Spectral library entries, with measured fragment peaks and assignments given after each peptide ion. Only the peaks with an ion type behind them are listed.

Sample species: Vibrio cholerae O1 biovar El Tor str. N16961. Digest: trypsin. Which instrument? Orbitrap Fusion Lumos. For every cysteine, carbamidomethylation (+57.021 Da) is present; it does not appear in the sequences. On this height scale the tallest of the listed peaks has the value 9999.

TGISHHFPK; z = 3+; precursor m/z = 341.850
110.072 = 6035 imm(H); 120.081 = 3079 imm(F); 129.102 = 3982 y1-H2O; 130.086 = 1873 y1-NH3; 131.082 = 2103 a2; 147.113 = 3733 y1; 159.076 = 1442 b2; 226.155 = 2873 y2-H2O; 244.166 = 9999 y2; 264.651 = 805 y4 2+;
333.178 = 2403 y5 2+; 344.146 = 3234 SHH-H2O internal; 362.156 = 5452 SHH internal; 367.691 = 720 y6-H2O 2+; 376.696 = 3035 y6 2+; 391.234 = 3175 y3; 395.203 = 752 GISH internal; 422.195 = 1344 HHF internal; 461.749 = 1067 y8 2+; 509.225 = 4345 SHHF internal;
528.292 = 2387 y4; 665.350 = 924 y5; 752.384 = 2942 y6
Confidence: high

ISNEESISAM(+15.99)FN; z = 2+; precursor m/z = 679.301
120.081 = 9999 imm(F); 133.061 = 8407 y1; 173.128 = 1738 a2; 201.123 = 1937 b2; 263.103 = 3254 y2-NH3; 280.130 = 8056 y2; 306.112 = 4855 SAM(+15.99) internal; 331.125 = 1688 SNE internal; 373.135 = 1512 NEE internal; 427.164 = 3506 y3;
444.208 = 1567 b4; 453.181 = 1924 SAM(+15.99)F internal; 460.168 = 2385 SNEE internal; 521.234 = 1127 y5-CH4SO; 573.251 = 1175 b5; 585.231 = 1457 y5; 642.271 = 2178 b6-H2O; 660.279 = 1167 b6; 842.384 = 1382 b8-H2O
Confidence: high

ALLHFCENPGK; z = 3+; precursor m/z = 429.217
102.055 = 1644 imm(E); 110.072 = 4590 imm(H); 120.081 = 5477 imm(F); 129.103 = 3776 y1-H2O; 130.087 = 1584 y1-NH3; 133.043 = 1642 imm(C(cam)); 147.113 = 2908 y1; 157.134 = 9999 a2; 185.129 = 2202 b2; 204.134 = 2452 y2;
301.188 = 7259 y3; 364.233 = 1171 LLH internal; 398.216 = 1933 LHF internal; 415.231 = 1587 y4; 494.720 = 6330 y8 2+; 551.266 = 2255 y9 2+; 704.305 = 2582 y6; 851.373 = 7137 y7
Confidence: high